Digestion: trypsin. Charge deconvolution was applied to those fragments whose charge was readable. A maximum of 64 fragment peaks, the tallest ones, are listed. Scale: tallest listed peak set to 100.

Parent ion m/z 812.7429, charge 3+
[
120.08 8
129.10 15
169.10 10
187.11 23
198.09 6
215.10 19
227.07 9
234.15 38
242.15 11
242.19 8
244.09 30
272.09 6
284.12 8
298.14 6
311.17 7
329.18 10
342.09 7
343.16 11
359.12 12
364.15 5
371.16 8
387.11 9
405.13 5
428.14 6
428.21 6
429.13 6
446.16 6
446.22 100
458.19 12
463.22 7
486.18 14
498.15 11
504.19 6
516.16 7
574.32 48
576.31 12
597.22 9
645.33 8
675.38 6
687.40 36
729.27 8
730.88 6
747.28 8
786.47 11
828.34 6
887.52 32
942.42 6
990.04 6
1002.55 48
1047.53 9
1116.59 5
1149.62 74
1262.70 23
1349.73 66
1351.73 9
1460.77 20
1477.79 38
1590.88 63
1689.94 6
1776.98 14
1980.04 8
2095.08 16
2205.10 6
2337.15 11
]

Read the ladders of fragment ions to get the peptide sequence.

The precursor at m/z 812.7429 with charge 3+ has a neutral mass of 2435.207 Da.

Reading the y ions from the C-terminus, with water plus a proton (19.018) as the start:
y2 234.15: +215.13 = a gap that could be K + S
y4 446.22: +212.07 = a gap that could be D + P
y5 574.32: +128.10 = K
y6 687.40: +113.08 = L/I
y7 786.47: +99.07 = V
y8 887.52: +101.05 = T
y9 1002.55: +115.03 = D
y10 1149.62: +147.07 = F
y11 1262.70: +113.08 = L/I
y12 1349.73: +87.03 = S
y13 1477.79: +128.06 = Q
y14 1590.88: +113.09 = L/I
y15 1689.94: +99.06 = V
y16 1776.98: +87.04 = S
y ion 2337.15: +560.17 = an unread stretch
Last y ion to whole peptide (MH+): 99.06 = V

From a start of one proton (1.007), the b ions read from the N-terminal end:
b2 215.10: +214.09 = a gap that could be D + V
b3 343.16: +128.06 = Q
b4 458.19: +115.03 = D
b ion 747.28: +289.09 = a gap that could be C(+57.02) + E

The complement of y 2337.15 lies 115.03 from b 215.10: D
The complement of y 1776.98 lies 202.05 from b 458.19: a gap that could be D + S

These steps get as far as VDQD[202.05]SVLQSLFDTVLK[212.07][215.13], leaving the gaps open. L is written for L/I.

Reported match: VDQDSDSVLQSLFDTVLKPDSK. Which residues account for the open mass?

Gap 202.05 -> SD (202.059)
Gap 212.07 -> PD (212.080)
Gap 215.13 -> SK (215.127)
Peptide mass: 2435.207 Da (calculated).

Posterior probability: 0.99
Interpreted peaks: 120.08: F immonium | 129.10: y1-H2O+ | 187.11: a2+ | 215.10: b2+ | 234.15: y2+ | 242.15: LQ internal | 242.19: LK internal | 244.09: DQ internal | 311.17: LQS-H2O internal | 329.18: LQS internal | 343.16: b3+ | 359.12: DQD internal | 364.15: FDT internal | 405.13: DSDS internal | 428.21: y4-H2O+ | 446.22: y4+ | 458.19: b4+ | 463.22: SLFD internal | 574.32: y5+ | 687.40: y6+ | 729.27: b7-H2O+ | 730.88: y13-NH3++ | 747.28: b7+ | 786.47: y7+ | 828.34: b8-H2O+ | 887.52: y8+ | 1002.55: y9+ | 1047.53: y19++ | 1149.62: y10+ | 1262.70: y11+ | 1349.73: y12+ | 1460.77: y13-NH3+ | 1477.79: y13+ | 1590.88: y14+ | 1689.94: y15+ | 1776.98: y16+ | 2205.10: y20-NH3+ | 2337.15: y21+